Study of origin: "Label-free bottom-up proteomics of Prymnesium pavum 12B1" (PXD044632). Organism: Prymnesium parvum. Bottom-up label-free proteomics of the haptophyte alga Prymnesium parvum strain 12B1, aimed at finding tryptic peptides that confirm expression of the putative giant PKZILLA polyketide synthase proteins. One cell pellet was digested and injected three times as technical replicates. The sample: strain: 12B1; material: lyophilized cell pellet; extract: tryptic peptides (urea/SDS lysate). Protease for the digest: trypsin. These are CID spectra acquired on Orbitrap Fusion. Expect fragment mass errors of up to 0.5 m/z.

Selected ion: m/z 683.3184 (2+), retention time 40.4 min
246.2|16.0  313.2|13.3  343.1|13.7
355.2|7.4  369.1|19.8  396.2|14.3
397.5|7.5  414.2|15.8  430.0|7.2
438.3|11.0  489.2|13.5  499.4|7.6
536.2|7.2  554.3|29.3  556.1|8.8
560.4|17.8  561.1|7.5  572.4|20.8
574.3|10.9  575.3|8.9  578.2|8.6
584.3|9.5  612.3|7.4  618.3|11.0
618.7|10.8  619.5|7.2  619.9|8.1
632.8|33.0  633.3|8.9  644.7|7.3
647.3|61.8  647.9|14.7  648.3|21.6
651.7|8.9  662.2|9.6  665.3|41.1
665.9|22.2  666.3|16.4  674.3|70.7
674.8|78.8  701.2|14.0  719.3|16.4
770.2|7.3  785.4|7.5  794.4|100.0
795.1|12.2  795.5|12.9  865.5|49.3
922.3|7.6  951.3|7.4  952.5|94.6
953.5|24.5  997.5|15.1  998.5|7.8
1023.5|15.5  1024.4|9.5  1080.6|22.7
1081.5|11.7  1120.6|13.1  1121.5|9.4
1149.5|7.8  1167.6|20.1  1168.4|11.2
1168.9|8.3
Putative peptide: TPSGASAFSANEAR
How sure: 0.99
PTMs: none; Bonds covered: 11 of 13; Protein match: DUF4097 domain-containing protein (AB1Y20_017617, A0AB34JPL1); Location: 343-356; Taxon: Prymnesium parvum; Neutral mass: 1364.622 Da
Identified fragments: 794.4 -> y7 | 952.5 -> y9 | 674.3 -> p-H2O²⁺ | 647.3 -> y6 | 865.5 -> y8 | 632.8 -> y13²⁺ | 554.3 -> b7-H2O | 953.5 -> y9 13C | 1080.6 -> y11 | 572.4 -> b7 | 1167.6 -> y12 | 560.4 -> y5 | 719.3 -> b8 | 246.2 -> y2 | 414.2 -> b5 | 1023.5 -> y10 | 396.2 -> b5-H2O | 343.1 -> b4 | 489.2 -> y4 | 1120.6 -> b12 | 1081.5 -> y11 13C | 584.3 -> y12²⁺ | 1024.4 -> y10 13C | 1121.5 -> b12 13C | 1149.5 -> y12-H2O